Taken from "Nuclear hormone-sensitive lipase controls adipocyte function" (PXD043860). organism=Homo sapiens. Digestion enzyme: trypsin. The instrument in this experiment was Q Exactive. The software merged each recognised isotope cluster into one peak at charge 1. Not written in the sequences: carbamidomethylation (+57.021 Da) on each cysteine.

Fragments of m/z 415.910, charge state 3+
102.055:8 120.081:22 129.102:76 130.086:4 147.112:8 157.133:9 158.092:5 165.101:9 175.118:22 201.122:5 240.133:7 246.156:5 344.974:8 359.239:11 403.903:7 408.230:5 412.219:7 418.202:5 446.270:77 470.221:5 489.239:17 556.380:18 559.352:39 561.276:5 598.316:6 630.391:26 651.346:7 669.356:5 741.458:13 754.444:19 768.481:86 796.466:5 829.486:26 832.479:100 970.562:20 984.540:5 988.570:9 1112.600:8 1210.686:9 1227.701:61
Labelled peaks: 175.118 is y1, 246.156 is y2, 359.239 is y3, 446.270 is y4, 559.352 is y5, 630.391 is y6, 988.570 is y9, 158.092 is y1-NH3, 741.458 is y7-NH3, 970.562 is y9-H2O, 240.133 is b2-H2O, 470.221 is b4-H2O, 598.316 is b5-H2O, 669.356 is b6-H2O, 102.055 is a1
Hits: {"EKETKALSLAR": 0.99}
Modifications: none; Molecular formula: C53H96N16O18; Bonds covered: 7 of 10; Precursor neutral mass: 1244.708 Da; Order not shown by the fragments: E1-K2, E3-K5